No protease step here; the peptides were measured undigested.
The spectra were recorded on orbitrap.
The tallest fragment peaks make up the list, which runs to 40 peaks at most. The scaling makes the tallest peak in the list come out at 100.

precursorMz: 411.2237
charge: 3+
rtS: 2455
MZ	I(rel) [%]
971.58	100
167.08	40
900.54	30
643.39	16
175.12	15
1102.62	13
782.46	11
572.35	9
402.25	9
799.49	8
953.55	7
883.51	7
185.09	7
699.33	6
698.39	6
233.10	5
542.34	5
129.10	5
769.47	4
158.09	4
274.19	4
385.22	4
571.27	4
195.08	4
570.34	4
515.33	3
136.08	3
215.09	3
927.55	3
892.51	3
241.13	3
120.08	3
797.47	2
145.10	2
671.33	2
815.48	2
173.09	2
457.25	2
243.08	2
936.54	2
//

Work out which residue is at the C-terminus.
The residue is arginine (R).

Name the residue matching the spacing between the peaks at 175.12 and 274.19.
The residue matching the gap of 99.07 is valine (V), residue mass 99.07.

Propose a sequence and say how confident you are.
EMATRAGLQVR (confident)

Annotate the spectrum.
145.10: AT-CO internal, 158.09: y1-NH3, 173.09: AT internal, 175.12: y1, 233.10: a2, 243.08: b2-H2O, 274.19: y2, 385.22: y3-NH3, 402.25: y3, 515.33: y4, 571.27: b5-H2O, 572.35: y5, 643.39: y6, 699.33: b7-H2O, 782.46: y7-NH3, 799.49: y7, 883.51: y8-NH3, 900.54: y8, 971.58: y9, 1102.62: y10